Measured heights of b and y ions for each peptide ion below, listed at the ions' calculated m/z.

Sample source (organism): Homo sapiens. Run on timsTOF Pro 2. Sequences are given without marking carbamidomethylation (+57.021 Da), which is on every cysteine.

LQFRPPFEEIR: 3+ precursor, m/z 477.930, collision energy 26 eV
522.285 90 y8++
595.819 98 y9++
659.849 100 y10++
887.462 46 y7+
1144.579 41 b9+

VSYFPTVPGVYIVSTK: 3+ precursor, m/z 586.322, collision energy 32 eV
434.261 60 y4+
482.279 100 y9++
695.340 47 b6+
710.408 37 y6+
809.477 60 y7+
866.498 39 y8+
963.551 42 y9+

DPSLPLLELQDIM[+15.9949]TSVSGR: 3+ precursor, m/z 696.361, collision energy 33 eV
319.172 78 y3+
413.203 61 b4+
418.241 52 y4+
505.273 59 y5+
555.266 100 y10++
606.321 77 y6+
623.340 84 b6+
753.356 60 y7+
837.940 85 y15++
865.467 80 b8+
866.440 41 y8+
978.551 52 b9+
981.467 61 y9+
1109.526 41 y10+
1222.610 53 y11+

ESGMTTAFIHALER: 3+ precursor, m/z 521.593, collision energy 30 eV
313.174 47 y5++
417.246 45 y3+
443.251 39 y7++
478.769 26 y8++
488.283 42 y4+
529.293 28 y9++
579.817 35 y10++
625.342 100 y5+
673.848 39 y12++
717.364 37 y13++
738.426 32 y6+
825.345 18 b8+
885.494 15 y7+
956.531 14 y8+
1057.579 17 y9+

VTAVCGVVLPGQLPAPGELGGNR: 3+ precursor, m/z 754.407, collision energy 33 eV
323.169 32 y6++
371.229 36 b4+
400.206 79 y8++
484.251 100 y10++
516.289 52 y5+
588.281 40 b6+
681.860 71 y14++
687.349 67 b7+
702.353 36 y7+
786.418 41 b8+
787.936 67 y16++
799.406 57 y8+
899.502 45 b9+
967.496 94 y10+
1053.576 60 b11+

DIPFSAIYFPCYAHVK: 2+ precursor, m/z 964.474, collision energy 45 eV
246.181 100 y2+
326.171 52 b3+
560.271 57 b5+
631.309 49 b6+
744.393 70 b7+
874.424 87 y7+
907.456 36 b8+
1021.492 71 y8+
1184.556 19 y9+
1297.640 45 y10+

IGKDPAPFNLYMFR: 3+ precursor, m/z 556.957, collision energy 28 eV
340.192 68 b7++
414.235 89 b4+
453.228 76 y3+
495.747 53 y7++
582.325 100 b6+
616.291 62 y4+
628.318 46 y10++
685.832 85 y11++
729.375 32 y5+
778.390 72 y13++
826.446 32 b8+
843.418 55 y6+
940.489 4 b9+
1087.539 35 y8+

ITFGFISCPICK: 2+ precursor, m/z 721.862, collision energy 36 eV
307.143 70 y2+
362.207 60 b3+
419.229 62 b4+
420.228 73 y3+
517.280 73 y4+
566.297 50 b5+
677.311 100 y5+
679.381 48 b6+
764.343 62 y6+
766.413 4 b7+
877.427 57 y7+
1024.495 41 y8+
1081.517 60 y9+
1228.585 33 y10+